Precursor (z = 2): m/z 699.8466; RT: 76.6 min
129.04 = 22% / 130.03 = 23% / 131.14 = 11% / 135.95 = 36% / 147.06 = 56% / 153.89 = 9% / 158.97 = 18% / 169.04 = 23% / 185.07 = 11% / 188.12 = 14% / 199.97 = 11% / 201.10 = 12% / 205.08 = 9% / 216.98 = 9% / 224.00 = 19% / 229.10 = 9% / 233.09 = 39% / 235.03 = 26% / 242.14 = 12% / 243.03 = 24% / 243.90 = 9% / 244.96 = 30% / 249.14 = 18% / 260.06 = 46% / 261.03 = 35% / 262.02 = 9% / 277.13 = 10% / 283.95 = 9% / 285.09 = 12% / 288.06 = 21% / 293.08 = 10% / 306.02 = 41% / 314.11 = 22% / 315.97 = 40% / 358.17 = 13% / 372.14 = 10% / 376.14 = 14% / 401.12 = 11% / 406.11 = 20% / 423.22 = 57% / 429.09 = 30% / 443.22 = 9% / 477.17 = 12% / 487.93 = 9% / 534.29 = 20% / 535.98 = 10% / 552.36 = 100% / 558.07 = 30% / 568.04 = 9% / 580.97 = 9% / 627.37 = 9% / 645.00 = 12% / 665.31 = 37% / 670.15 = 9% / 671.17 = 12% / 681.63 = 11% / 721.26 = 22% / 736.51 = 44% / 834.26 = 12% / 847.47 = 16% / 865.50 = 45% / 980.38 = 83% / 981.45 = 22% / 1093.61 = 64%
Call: ASM(ox)LDEAIEYLK
Posterior probability: 0.99
Elemental formula: C61H99N13O22S
Matched intensity: 54%
Backbone bonds with an ion: 10 of 11
Peak identities: y1 +K (147.06), y2 +L (260.06), y3 +Y (423.22), y4 +E (552.36), y5 +I (665.31), y6 +A (736.51), y7 +E (865.50), y8 +D (980.38), y9 +L (1093.61), b2 +AS (158.97), b3 +M(ox) (306.02), y1-H2O (129.04), y1-NH3 (130.03), y2-H2O (242.14), y3-NH3 (406.11), b3-H2O (288.06), b4-H2O (401.12), b5 or y4-H2O (534.29), b8 or y7-H2O (847.47), imm Y (135.95), y8 isotope (981.45)

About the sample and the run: Sample source (organism): Arabidopsis thaliana. Sample conditions: material: inflorescence. The sample was digested using trypsin. Fragmentation was carried out by HCD, with Orbitrap Fusion as the instrument. Low-resolution MS/MS; allow 0.5 m/z on fragment masses.